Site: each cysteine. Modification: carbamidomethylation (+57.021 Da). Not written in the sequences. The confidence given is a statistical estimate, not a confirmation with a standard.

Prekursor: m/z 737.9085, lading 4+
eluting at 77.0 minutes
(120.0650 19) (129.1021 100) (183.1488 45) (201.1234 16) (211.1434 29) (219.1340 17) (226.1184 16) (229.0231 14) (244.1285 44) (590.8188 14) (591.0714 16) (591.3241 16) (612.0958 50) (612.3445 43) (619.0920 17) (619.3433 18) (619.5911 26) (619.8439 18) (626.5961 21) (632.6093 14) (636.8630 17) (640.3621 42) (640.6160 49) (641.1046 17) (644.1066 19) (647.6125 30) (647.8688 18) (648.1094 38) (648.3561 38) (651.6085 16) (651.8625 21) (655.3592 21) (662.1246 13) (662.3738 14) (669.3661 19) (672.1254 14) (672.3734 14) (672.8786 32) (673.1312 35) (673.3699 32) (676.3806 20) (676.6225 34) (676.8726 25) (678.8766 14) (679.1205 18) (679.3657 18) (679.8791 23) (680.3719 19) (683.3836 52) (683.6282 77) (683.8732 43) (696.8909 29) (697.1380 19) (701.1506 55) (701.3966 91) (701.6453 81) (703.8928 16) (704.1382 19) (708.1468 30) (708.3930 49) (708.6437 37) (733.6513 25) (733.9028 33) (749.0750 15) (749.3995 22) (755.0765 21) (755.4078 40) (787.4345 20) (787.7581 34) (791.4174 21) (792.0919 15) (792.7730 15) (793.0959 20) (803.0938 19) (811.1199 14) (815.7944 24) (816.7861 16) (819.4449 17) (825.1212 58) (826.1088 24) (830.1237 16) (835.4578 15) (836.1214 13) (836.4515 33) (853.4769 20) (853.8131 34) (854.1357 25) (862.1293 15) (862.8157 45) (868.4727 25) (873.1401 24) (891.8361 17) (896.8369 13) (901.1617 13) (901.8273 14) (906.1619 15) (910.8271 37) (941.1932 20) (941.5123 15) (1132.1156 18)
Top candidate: KDKSSEEAVREVHRLIEGKAPIISGVT
P(correct): 0.90
Runners-up: none in contention
Modified residues: none | Precursor mass error: -1.4 ppm | Matched intensity: 16% | Cleavages seen: 8 of 26 | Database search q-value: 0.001 | Neutral mass: 2947.605 Da | Order not shown by the fragments: K1-D2, K3-A20
Fragment assignments:
120.0650	y1 +T
219.1340	y2 +V
244.1285	b2 +KD
1132.1156	b20 2+
755.0765	b20 3+
787.4345	b21 3+ +P
825.1212	b22 3+ +I
862.8157	b23 3+ +I
891.8361	b24 3+ +S
910.8271	b25 3+ +G
201.1234	y2-H2O
226.1184	b2-H2O
733.6513	parent-NH3 4+
733.9028	parent-NH3 4+ isotope
755.4078	b20 3+ isotope

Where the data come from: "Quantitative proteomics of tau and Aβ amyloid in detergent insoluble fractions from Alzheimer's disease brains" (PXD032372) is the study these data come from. The sample material stems from Homo sapiens. Proteins were cut into peptides with Lys-N. Acquisition: HCD on Orbitrap Eclipse.